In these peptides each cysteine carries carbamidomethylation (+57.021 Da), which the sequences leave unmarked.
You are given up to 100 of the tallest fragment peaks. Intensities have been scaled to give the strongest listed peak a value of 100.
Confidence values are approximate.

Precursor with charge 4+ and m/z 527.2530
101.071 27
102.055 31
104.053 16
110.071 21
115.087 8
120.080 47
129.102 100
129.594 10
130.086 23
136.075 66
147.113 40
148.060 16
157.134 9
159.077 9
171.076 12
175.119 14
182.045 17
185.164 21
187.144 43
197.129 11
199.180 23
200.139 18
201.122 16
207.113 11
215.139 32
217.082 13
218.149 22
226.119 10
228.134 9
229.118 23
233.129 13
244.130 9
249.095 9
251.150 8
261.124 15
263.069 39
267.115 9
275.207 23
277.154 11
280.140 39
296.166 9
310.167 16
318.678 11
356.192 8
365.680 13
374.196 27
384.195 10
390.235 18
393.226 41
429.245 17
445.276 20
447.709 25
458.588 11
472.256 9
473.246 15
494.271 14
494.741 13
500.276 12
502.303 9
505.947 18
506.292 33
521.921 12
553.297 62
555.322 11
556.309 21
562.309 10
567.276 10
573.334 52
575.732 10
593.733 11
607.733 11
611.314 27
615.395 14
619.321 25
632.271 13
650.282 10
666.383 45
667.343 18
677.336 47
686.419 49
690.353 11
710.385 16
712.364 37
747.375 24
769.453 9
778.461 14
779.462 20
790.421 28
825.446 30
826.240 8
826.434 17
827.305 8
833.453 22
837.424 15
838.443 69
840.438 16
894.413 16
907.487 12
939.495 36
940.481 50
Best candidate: MECEM[Oxidation]EKPYILIYDKK (prob. 0.65); or M[Oxidation]ECEMEKPYILIYDKK (prob. 0.35)
The doubt is over which residue is modified.
Peak labels (best match):
| m/z | ion |
|---|---|
| 102.055 | imm E |
| 104.053 | imm M |
| 129.102 | y1-H2O |
| 129.594 | y2-NH3 2+ |
| 130.086 | y1-NH3 |
| 136.075 | imm Y |
| 147.113 | y1 |
| 275.207 | y2 |
| 277.154 | y4 2+ |
| 390.235 | y3 |
| 553.297 | y4 |
| 607.733 | b9 2+ |
| 666.383 | y5 |
| 779.462 | y6 |
| 826.240 | b6 |
Apparently also in the isolation window: AAHLPEQM[Oxidation]IQNIAK/3 at m/z 527.28, with y2 218.149, b3 280.140, b4 393.226, y4 445.276, y5 573.334, b6 619.321, y6 686.419, b7 747.375, y7 833.453, b8 894.413

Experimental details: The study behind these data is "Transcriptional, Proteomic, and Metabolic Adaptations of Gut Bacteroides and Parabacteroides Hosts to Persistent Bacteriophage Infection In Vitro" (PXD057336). The proteins were cleaved with trypsin. Acquisition: HCD on Orbitrap Exploris 480.